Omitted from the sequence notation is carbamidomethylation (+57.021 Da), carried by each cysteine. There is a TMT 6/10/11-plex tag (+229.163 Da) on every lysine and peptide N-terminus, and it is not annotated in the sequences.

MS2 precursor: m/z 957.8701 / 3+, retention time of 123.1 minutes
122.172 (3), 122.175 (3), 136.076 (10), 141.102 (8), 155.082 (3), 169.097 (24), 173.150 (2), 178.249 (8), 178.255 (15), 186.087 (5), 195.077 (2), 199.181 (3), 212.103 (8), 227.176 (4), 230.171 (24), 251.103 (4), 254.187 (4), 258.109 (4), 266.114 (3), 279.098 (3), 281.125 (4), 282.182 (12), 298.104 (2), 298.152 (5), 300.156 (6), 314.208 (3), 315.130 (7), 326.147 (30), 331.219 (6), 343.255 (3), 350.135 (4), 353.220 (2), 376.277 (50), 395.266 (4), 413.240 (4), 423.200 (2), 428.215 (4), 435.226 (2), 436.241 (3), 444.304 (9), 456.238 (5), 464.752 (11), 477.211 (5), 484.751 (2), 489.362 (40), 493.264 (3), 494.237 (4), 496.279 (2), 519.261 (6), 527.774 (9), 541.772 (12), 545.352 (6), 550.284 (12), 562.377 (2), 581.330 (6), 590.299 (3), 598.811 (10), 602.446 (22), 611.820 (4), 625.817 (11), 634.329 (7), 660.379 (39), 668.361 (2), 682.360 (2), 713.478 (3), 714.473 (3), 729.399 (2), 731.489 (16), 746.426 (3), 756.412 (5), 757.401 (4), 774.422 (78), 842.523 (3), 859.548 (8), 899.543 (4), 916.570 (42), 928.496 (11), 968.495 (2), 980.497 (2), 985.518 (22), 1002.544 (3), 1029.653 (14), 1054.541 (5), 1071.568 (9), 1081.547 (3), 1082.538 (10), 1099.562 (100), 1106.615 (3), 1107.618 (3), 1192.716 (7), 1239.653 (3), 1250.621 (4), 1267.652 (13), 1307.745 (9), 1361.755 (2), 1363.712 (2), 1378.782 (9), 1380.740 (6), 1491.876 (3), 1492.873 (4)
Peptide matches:
1. TITDNPGGNPAILADYLGQEILK	99%
PTMs: only the fixed ones; Molecular formula: C123[13C]8H213N29[15N]2O40; Mass error: +3.1 ppm; Share of listed intensity explained: 80%; Protein's organism: Desulfitobacterium hafniense; Precursor neutral mass: 2870.588 Da; Specificity: one end was not made by the enzyme
Labelled peaks:
1099.56 b9+
774.42 b5+
376.28 y1+
916.57 y6+
489.36 y2+
660.38 b4+
326.15 internal-NPGG
169.10 internal-PA
230.17 intact tag
602.45 y3+
985.52 b8+
731.49 y4+
1029.65 y7+
1267.65 b11+
282.18 internal-PAI
928.50 b7+
136.08 Y immonium
1082.54 b9-NH3+
1071.57 a9+
444.30 b2+
1307.75 y9+
1378.78 y10+
141.10 internal-PA-CO
859.55 y5+
212.10 internal-NP
1192.72 y8+
315.13 internal-GQE
1380.74 b12+
545.35 b3+
300.16 internal-LAD
331.22 b1+
581.33 internal-PAILAD
186.09 internal-GQ
756.41 b5-H2O+
494.24 internal-PGGNPA
251.10 internal-DY-CO
350.14 internal-ADY
757.40 b5-NH3+
258.11 internal-QE
899.54 y6-NH3+
413.24 internal-ILAD
428.22 internal-LGQE
227.18 internal-IL
1492.87 y11+ isotope
1250.62 b11-NH3+
395.27 internal-PAIL
1491.88 y11+
842.52 y5-NH3+
199.18 internal-IL-CO
279.10 internal-DY
746.43 a5+
1081.55 b9-H2O+
1239.65 a11+
1106.62 y19++
155.08 internal-PG
713.48 y4-H2O+
423.20 internal-PGGNP
968.50 b8-NH3+
1363.71 b12-NH3+
1361.76 y10-NH3+

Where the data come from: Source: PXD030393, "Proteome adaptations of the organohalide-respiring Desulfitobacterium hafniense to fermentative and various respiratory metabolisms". The sample was prepared from Desulfitobacterium hafniense DCB-2. Sample conditions: strain: DCB-2; material: cells; extract: OFF-Gel peptide fraction; fraction: 01. Digested with trypsin. Mass spectrometer Orbitrap Fusion Lumos, fragmentation HCD.